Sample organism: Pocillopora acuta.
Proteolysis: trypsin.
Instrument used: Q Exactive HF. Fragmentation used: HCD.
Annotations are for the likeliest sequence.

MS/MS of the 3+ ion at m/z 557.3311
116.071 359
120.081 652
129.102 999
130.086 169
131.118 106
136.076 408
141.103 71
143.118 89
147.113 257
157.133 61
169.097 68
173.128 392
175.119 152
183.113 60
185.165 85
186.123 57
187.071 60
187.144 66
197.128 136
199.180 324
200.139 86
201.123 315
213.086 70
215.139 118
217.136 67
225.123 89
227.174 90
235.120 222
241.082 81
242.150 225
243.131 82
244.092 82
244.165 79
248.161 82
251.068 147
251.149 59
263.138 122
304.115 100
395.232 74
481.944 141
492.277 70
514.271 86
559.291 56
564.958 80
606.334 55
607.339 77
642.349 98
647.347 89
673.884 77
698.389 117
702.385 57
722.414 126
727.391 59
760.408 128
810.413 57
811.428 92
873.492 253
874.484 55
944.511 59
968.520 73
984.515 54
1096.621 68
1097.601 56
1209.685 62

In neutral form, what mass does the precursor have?
The expression (m/z − 1.00728) × 3 evaluates to 1668.971 Da.

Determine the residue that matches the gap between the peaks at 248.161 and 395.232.
For a gap of 147.071, the match is phenylalanine (F), with residue mass 147.068.

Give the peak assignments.
y2-NH3++ (116.071), F immonium (120.081), y1-H2O (129.102), y1-NH3 (130.086), y1 (147.113), a2 (199.180), b2 (227.174), y2 (248.161), y3 (395.232), y13+++ (481.944), y12++ (673.884), y6 (698.389), y13++ (722.414), y9 (968.520), y10 (1096.621), y11 (1209.685)

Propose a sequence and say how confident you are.
LIPHIKGNVGFVFTK
Confidence: confident